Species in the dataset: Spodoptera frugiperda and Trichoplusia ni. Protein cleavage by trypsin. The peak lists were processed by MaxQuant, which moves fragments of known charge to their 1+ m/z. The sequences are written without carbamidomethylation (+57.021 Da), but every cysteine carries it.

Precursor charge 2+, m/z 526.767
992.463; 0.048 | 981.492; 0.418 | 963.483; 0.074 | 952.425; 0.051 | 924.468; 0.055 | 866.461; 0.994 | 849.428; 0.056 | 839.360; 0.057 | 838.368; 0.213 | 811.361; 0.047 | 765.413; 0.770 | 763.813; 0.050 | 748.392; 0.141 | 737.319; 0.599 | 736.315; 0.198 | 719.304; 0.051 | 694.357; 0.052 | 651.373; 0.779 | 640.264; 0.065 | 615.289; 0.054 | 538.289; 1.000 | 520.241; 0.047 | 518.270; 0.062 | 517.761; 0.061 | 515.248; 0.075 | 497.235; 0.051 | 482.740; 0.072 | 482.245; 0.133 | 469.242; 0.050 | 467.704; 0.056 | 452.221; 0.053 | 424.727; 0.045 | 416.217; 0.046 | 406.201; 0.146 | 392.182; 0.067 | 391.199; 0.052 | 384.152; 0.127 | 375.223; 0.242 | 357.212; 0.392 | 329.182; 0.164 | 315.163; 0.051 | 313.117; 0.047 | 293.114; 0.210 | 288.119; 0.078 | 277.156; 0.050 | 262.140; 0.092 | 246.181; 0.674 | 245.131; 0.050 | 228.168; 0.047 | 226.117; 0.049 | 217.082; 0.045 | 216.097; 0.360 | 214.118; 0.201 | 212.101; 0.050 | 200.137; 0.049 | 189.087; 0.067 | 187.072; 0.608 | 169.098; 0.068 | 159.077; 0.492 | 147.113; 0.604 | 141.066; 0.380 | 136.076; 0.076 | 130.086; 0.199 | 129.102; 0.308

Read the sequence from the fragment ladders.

For precursor m/z 526.767 and charge 2+: neutral mass 1051.519 Da.

y series, reading in from the C-terminus, initial value water plus a proton (19.018):
y1 147.113: +128.095 = K
y2 246.181: +99.068 = V
y3 375.223: +129.042 = E
y4 538.289: +163.066 = Y
y5 651.373: +113.084 = L/I
y6 765.413: +114.040 = N
y7 866.461: +101.048 = T
y8 981.492: +115.031 = D
Interval from the last y ion to the full peptide (MH+): 71.03 = A

The b ladder begins at 1.007 (a proton) and is read from the N-terminus:
b? 187.072: +186.065 = a mass that would fit W, or A + D, or E + G
b? 288.119: +101.047 = T
b? 515.248: +227.129 = a mass that would fit A + R, or L/I + N, or Q + V

The match is the peptide ADTNLYEVK. Its calculated mass is 1051.519 Da. The ladders do not distinguish L from I.

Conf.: high
Fragment annotation:
ion	m/z
y1	147.11
y2	246.18
y3	375.22
y4	538.29
y5	651.37
y6	765.41
y7	866.46
y8	981.49
b2	187.07
b3	288.12
b5	515.25
y1-H2O	129.10
y1-NH3	130.09
y3-H2O	357.21
y6-NH3	748.39
y7-NH3	849.43
y7-H2O²⁺	424.73
y8-H2O	963.48
y8-H2O²⁺	482.25
y8-NH3²⁺	482.74
b4-H2O	384.15
b5-H2O	497.24
a2	159.08
p-H2O²⁺	517.76
int DT-CO	189.09
int TN	216.10
int DT	217.08
int LY	277.16
int YE	293.11
int TNL	329.18
int NLY	391.20
int YEV	392.18
int LYE	406.20
int NLYE	520.24
imm. Y	136.08